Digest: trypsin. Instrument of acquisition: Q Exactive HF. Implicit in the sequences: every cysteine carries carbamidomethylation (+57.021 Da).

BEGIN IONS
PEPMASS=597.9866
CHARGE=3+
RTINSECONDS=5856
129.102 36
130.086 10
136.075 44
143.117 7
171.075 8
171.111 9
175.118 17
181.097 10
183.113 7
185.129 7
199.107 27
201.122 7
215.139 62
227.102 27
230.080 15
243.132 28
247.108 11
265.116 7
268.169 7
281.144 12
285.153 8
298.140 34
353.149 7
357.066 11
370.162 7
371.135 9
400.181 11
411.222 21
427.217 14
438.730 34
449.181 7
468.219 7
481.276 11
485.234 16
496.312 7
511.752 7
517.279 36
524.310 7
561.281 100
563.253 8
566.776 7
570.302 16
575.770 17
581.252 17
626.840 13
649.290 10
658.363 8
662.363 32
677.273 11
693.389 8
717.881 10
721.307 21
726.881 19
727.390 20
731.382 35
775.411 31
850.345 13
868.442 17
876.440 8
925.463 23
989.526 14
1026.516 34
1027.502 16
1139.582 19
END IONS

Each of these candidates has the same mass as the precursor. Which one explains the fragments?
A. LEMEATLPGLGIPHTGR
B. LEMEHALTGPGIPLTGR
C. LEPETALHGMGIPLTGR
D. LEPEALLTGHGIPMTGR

Chosen: D (LEPEALLTGHGIPMTGR).

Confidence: high, 99%
Peak annotations: 143.117 (GI-CO internal); 171.111 (GI internal); 175.118 (y1); 185.129 (AL internal); 199.107 (EP-CO internal); 215.139 (a2); 227.102 (EP internal); 243.132 (b2); 281.144 (y5++); 298.140 (PEA internal); 411.222 (PEAL internal); 517.279 (y15+++); 561.281 (y5); 570.302 (y11++); 626.840 (y12++); 662.363 (y13++); 717.881 (y14-H2O++); 726.881 (y14++); 731.382 (y7); 775.411 (y15++); 868.442 (y8); 925.463 (y9); 1026.516 (y10); 1139.582 (y11)